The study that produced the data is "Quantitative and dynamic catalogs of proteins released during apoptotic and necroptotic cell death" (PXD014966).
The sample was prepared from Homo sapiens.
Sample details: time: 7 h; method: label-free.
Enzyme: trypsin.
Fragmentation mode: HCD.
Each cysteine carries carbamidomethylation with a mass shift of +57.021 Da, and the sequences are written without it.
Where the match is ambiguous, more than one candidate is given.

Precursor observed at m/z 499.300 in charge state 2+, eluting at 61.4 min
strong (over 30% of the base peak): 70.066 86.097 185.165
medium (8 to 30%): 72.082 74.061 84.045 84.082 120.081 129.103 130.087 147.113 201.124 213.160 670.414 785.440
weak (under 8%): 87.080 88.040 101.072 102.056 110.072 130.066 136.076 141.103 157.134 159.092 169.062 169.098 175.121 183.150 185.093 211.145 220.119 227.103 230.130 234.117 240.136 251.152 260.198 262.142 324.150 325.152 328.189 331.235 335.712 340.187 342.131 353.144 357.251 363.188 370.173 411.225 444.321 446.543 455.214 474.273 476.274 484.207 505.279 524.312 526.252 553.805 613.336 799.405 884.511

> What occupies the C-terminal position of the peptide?
K, that is, lysine.

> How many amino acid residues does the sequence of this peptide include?
The peptide has 9 residues.

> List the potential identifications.
IVDPEIALK
Match confidence: 0.99

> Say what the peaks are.
70.066 → P immonium
72.082 → V immonium
84.045 → E-18 immonium
84.082 → K-17 immonium
86.097 → L/I immonium
88.040 → D immonium
102.056 → E immonium
129.103 → y1-18
130.087 → y1-17
147.113 → y1
185.165 → a2
213.160 → b2
227.103 → int(PE)
260.198 → y2
328.189 → b3
331.235 → y3
335.712 → y6^2
340.187 → int(PEI)
342.131 → int(DPE)
411.225 → int(PEIA)
444.321 → y4
455.214 → int(DPEI)
524.312 → int(PEIAL)
670.414 → y6
785.440 → y7
884.511 → y8